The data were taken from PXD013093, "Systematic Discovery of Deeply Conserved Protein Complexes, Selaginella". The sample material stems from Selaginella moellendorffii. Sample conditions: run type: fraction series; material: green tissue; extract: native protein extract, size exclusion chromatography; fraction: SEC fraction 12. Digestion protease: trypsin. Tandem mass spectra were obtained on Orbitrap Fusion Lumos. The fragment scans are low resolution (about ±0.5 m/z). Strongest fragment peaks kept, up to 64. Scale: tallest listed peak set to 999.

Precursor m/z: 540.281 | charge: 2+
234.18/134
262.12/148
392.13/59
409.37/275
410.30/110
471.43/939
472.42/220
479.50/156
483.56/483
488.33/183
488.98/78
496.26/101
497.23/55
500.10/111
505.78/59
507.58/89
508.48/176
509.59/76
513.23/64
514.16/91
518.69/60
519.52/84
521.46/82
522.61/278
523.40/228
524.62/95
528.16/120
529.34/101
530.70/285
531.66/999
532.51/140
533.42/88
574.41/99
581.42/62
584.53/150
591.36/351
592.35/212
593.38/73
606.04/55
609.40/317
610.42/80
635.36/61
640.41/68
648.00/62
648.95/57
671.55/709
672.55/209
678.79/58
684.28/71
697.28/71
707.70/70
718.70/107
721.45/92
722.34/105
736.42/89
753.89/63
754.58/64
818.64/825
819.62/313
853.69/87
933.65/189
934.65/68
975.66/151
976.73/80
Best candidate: NFM(ox)SLPNIK (near certain, 99%)
Cleavages seen: 6 of 8; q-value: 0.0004; Observed mass: 1078.547 Da
Annotation: 471.43 (y(4)), 584.53 (y(5)), 671.55 (y(6)), 818.64 (y(7)), 483.56 (y(8)++), 262.12 (b(2)), 409.37 (b(3)), 496.26 (b(4)), 609.40 (b(5)), 933.65 (b(8)), 392.13 (b(3)-NH3), 591.36 (b(5)-H2O), 234.18 (a(2)), 581.42 (a(5)), 531.66 (precursor-H2O++), 472.42 (y(4) iso1), 610.42 (b(5) iso1), 672.55 (y(6) iso1), 819.62 (y(7) iso1), 934.65 (b(8) iso1)